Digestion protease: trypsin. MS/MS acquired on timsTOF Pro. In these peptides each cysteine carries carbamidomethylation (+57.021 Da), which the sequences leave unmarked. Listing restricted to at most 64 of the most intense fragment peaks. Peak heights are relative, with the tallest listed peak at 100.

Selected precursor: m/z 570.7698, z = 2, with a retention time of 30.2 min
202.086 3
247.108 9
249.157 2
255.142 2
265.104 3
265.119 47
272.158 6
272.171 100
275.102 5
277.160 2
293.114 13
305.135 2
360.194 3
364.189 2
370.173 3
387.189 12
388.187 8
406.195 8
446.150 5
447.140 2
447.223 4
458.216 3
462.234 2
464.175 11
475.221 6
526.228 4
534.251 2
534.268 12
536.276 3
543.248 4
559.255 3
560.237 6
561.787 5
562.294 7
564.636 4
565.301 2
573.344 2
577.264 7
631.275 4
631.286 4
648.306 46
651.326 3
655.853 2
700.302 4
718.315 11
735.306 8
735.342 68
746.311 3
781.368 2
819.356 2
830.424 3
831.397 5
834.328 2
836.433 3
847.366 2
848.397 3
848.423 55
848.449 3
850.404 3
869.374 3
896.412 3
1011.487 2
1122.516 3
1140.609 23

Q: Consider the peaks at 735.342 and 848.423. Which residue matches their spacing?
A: Taking the difference yields 113.081, in agreement with leucine or isoleucine (L/I), residue mass 113.084.

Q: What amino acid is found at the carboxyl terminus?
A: R, that is, arginine.

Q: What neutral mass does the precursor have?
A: 1139.525 Da, which is the difference m/z − 1.00728 multiplied by 2.

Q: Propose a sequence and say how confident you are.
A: EYLSNFDPR
Posterior probability: 99%

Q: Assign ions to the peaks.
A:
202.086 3 unassigned
247.108 9 unassigned
249.157 2 unassigned
255.142 2 y2-NH3
265.104 3 unassigned
265.119 47 a2
272.158 6 unassigned
272.171 100 y2
275.102 5 b2-H2O
277.160 2 unassigned
293.114 13 b2
305.135 2 unassigned
360.194 3 unassigned
364.189 2 internal YLS
370.173 3 y3-NH3
387.189 12 unassigned
388.187 8 b3-H2O
406.195 8 b3
446.150 5 unassigned
447.140 2 unassigned
447.223 4 unassigned
458.216 3 unassigned
462.234 2 internal LSNF
464.175 11 internal SNFD
475.221 6 b4-H2O
526.228 4 unassigned
534.251 2 unassigned
534.268 12 y4
536.276 3 unassigned
543.248 4 unassigned
559.255 3 unassigned
560.237 6 unassigned
561.787 5 unassigned
562.294 7 unassigned
564.636 4 unassigned
565.301 2 unassigned
573.344 2 unassigned
577.264 7 unassigned
631.275 4 unassigned
631.286 4 y5-NH3
648.306 46 y5
651.326 3 unassigned
655.853 2 unassigned
700.302 4 unassigned
718.315 11 y6-NH3
735.306 8 unassigned
735.342 68 y6
746.311 3 unassigned
781.368 2 unassigned
819.356 2 unassigned
830.424 3 y7-H2O
831.397 5 y7-NH3
834.328 2 unassigned
836.433 3 unassigned
847.366 2 unassigned
848.397 3 unassigned
848.423 55 y7
848.449 3 unassigned
850.404 3 unassigned
869.374 3 b7
896.412 3 unassigned
1011.487 2 y8
1122.516 3 unassigned
1140.609 23 unassigned

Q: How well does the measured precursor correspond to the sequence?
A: +0.3 ppm, based on a calculated m/z of 570.7696.

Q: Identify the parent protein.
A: SCO1/SenC family protein (CCNA_03618, A0A0H3CC20), residues 111 to 119.

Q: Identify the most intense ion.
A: m/z 272.171 corresponds to y2, i.e. the last 2 residues (PR), charge 1+.